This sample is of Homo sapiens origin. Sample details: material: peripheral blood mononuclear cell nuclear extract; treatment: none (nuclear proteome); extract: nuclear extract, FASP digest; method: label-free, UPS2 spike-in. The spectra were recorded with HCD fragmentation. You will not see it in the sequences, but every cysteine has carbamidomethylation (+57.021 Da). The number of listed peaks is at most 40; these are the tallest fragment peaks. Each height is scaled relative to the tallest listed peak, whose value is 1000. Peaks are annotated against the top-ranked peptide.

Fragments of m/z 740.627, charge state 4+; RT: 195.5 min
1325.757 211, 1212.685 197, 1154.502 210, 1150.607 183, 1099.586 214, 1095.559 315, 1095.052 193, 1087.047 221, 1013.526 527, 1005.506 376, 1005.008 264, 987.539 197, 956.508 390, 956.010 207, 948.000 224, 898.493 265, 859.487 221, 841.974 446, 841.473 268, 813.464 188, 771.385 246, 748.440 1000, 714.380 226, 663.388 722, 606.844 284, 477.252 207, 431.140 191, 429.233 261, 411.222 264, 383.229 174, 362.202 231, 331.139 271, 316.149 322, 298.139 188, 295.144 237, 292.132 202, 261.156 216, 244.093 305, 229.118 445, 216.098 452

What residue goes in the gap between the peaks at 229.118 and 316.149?
The observed gap, 87.031, agrees with the residue mass of serine (S), 87.032.

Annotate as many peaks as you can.
y13^2 748.440, y11^2 663.388, y18^2 1013.526, int. TN 216.098, y15^2 isotope 841.974, b2 229.118, y17^2 isotope 956.508, y18-17^2 isotope 1005.506, b3 316.149, y19^2 isotope 1095.559, int. NE 244.093, y10^2 606.844, y15^2 841.473, y16^2 898.493, b4-18 411.222, y18-17^2 1005.008, b4 429.233, b7 771.385, y3 362.202, y2 261.156, y11 1325.757, y17^2 956.010, y10 1212.685, y19^2 1095.052, b3-18 298.139

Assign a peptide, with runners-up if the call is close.
1) VESLVNEYDDNGEGIILFRPSHLTNK	confident, 99%